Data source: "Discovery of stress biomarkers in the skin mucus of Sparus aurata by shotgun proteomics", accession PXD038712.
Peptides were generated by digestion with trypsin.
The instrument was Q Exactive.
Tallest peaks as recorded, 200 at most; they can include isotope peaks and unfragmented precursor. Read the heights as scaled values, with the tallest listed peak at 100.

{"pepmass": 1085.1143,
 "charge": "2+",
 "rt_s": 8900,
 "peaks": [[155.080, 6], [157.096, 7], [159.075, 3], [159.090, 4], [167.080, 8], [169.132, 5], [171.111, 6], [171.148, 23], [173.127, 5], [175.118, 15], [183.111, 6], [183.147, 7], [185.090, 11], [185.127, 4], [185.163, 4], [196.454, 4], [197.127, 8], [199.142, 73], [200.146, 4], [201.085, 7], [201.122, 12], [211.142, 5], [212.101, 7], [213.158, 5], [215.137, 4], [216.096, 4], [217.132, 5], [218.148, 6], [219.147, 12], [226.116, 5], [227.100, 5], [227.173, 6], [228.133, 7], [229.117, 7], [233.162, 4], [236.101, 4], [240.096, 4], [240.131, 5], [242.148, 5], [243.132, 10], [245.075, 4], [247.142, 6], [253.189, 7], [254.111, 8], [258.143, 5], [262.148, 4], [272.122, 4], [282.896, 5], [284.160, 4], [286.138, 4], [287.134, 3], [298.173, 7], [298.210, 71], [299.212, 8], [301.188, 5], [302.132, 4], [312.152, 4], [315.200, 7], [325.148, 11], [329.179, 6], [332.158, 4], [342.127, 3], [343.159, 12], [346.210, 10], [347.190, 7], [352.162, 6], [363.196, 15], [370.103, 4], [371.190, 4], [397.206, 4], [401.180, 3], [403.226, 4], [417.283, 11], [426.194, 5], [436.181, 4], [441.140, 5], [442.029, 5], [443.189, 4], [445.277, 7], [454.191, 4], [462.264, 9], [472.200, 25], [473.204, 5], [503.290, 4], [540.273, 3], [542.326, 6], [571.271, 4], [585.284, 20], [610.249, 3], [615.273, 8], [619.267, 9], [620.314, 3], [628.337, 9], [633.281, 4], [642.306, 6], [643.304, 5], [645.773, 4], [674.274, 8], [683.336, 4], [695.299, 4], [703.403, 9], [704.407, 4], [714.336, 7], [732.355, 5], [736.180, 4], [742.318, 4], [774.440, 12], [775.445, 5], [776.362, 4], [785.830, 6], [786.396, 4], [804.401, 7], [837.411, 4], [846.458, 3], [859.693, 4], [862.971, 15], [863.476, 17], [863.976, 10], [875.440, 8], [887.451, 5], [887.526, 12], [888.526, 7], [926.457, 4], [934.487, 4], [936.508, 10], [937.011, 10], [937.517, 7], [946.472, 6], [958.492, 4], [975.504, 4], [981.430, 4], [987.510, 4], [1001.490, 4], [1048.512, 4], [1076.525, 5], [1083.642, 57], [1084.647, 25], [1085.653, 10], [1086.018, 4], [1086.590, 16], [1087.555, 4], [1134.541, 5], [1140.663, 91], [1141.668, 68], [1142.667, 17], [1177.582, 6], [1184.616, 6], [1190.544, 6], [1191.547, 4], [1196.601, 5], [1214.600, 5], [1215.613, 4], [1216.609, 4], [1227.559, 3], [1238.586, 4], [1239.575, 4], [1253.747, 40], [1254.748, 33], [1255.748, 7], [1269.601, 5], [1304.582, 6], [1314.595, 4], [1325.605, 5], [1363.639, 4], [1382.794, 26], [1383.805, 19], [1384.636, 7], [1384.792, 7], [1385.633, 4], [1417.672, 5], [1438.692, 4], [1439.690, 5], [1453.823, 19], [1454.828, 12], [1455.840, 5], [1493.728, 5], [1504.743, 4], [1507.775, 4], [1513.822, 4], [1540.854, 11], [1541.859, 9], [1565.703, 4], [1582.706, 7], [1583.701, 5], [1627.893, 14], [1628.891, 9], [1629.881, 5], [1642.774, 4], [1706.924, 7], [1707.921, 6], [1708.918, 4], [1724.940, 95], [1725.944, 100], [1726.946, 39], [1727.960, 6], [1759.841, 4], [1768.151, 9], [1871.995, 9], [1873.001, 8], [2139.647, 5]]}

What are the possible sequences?
VVVFPSSAELGPVLAQLVTSR - 0.99

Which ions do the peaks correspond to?
175.118 -> y1 | 262.148 -> y2 | 363.196 -> y3 | 462.264 -> y4 | 703.403 -> y6 | 774.440 -> y7 | 887.526 -> y8 | 1140.663 -> y11 | 1253.747 -> y12 | 1382.794 -> y13 | 1453.823 -> y14 | 1540.854 -> y15 | 1627.893 -> y16 | 1724.940 -> y17 | 862.971 -> y17++ | 1871.995 -> y18 | 936.508 -> y18++ | 199.142 -> b2 | 298.210 -> b3 | 445.277 -> b4 | 542.326 -> b5 | 1706.924 -> y17-H2O | 171.148 -> a2 | 417.283 -> a4 | 155.080 -> int. GP | 157.096 -> int. PS-CO | 159.075 -> int. SA | 167.080 -> int. PS-H2O | 169.132 -> int. PV-CO | 171.111 -> int. LG | 173.127 -> int. VT-CO | 183.111 -> int. VT-H2O | 185.090 -> int. PS | 185.127 -> int. LA | 185.163 -> int. VL-CO | 197.127 -> int. PV | 201.085 -> int. AE | 201.122 -> int. VT | 213.158 -> int. VL | 215.137 -> int. EL-CO | 219.147 -> int. VF-CO | 242.148 -> int. QL | 243.132 -> int. EL | 247.142 -> int. VF | 254.111 -> int. PSS-H2O | 272.122 -> int. PSS | 332.158 -> int. FPS | 343.159 -> int. PSSA | 346.210 -> int. VVF | 371.190 -> int. AELG | 397.206 -> int. ELGP | 472.200 -> int. PSSAE | 585.284 -> int. PSSAEL | 200.146 -> b2 iso1 | 299.212 -> b3 iso1 | 473.204 -> int. PSSAE iso1 | 704.407 -> y6 iso1 | 775.445 -> y7 iso1 | 863.476 -> y17++ iso1 | 863.976 -> y17++ iso2 | 888.526 -> y8 iso1 | 937.011 -> y18++ iso1 | 937.517 -> y18++ iso2 | 1141.668 -> y11 iso1 | 1142.667 -> y11 iso2 | 1254.748 -> y12 iso1 | 1255.748 -> y12 iso2 | 1383.805 -> y13 iso1 | 1454.828 -> y14 iso1 | 1455.840 -> y14 iso2 | 1541.859 -> y15 iso1 | 1628.891 -> y16 iso1 | 1629.881 -> y16 iso2 | 1707.921 -> y17-H2O iso1 | 1708.918 -> y17-H2O iso2 | 1725.944 -> y17 iso1 | 1726.946 -> y17 iso2 | 1727.960 -> y17 iso3 | 1873.001 -> y18 iso1

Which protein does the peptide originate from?
6-phosphogluconolactonase (PGLS, A0A671XR35), residues 6 to 26.

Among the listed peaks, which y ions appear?
y1, y2, y3, y4, y6, y7, y8, y11, y12, y13, y14, y15, y16, y17 and y18.

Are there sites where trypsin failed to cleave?
Zero missed sites.